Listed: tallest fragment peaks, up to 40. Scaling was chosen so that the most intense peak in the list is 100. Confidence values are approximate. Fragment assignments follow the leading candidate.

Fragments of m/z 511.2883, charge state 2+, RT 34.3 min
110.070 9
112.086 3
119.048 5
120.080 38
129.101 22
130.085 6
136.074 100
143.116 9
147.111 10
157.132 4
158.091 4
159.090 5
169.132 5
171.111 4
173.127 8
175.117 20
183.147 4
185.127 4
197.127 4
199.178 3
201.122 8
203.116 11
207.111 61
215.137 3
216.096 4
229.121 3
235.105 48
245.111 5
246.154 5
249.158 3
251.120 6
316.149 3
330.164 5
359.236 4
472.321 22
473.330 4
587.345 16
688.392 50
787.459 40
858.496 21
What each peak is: 136.074 imm(Y), 207.111 a2, 688.392 y6, 235.105 b2, 787.459 y7, 472.321 y4, 858.496 y8, 175.117 y1, 587.345 y5, 143.116 internal AV-CO, 201.122 internal VT, 173.127 internal VT-CO, 330.164 internal TDL, 246.154 y2, 359.236 y3, 158.091 y1-NH3, 171.111 internal AV, 157.132 internal IA-CO, 185.127 internal IA, 112.086 imm(R-NH3), 316.149 internal VTD
Candidates, best first:
- YAVTDLIAR (0.99)
Molecular formula: C46H76N12O14; Precursor mass error: +1.6 ppm; Share of listed intensity explained: 74%; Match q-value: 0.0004

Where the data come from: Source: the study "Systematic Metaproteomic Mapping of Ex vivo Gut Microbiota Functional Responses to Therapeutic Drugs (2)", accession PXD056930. Proteolysis: trypsin. Measured on Orbitrap Exploris 480 (HCD).